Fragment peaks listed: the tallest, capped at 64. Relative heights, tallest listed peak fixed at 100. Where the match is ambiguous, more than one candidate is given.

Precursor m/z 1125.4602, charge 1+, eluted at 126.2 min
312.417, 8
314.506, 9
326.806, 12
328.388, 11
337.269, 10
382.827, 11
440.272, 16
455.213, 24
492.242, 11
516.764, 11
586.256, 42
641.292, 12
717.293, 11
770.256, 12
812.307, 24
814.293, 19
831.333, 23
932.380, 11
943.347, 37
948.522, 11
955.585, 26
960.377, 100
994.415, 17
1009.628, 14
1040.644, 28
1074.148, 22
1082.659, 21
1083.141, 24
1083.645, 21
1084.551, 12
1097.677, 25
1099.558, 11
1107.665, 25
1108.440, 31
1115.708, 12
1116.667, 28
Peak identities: 994.415: y8; 586.256: b5; 717.293: b6 +M; 831.333: b7 +N; 960.377: b8 +E; 943.347: b8-17; 932.380: a8; 455.213: int. PLED
Candidates, best first:
1. MPLEDMNEF - near certain, 99%
Formula: C48H72N10O17S2; Monoisotopic mass: 1124.4518 Da; Matched intensity: 36%; Cleavages seen: 5 of 8; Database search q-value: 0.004; Protein match: Replication protein A 32 kDa subunit (RPA2, P15927); Location: 147-155; Species: Homo sapiens; Neutral mass: 1124.453 Da

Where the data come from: Species of origin: Homo sapiens. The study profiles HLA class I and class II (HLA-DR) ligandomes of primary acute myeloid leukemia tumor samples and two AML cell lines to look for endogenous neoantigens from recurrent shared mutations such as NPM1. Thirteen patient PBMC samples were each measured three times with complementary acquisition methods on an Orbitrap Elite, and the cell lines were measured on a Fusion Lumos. Recorded for this sample: material: peripheral blood mononuclear cells; clinical group: acute myeloid leukemia; extract: HLA-bound peptides (immunoprecipitation). The peptides went into the measurement without being digested by a protease. Fragmentation technique: CID.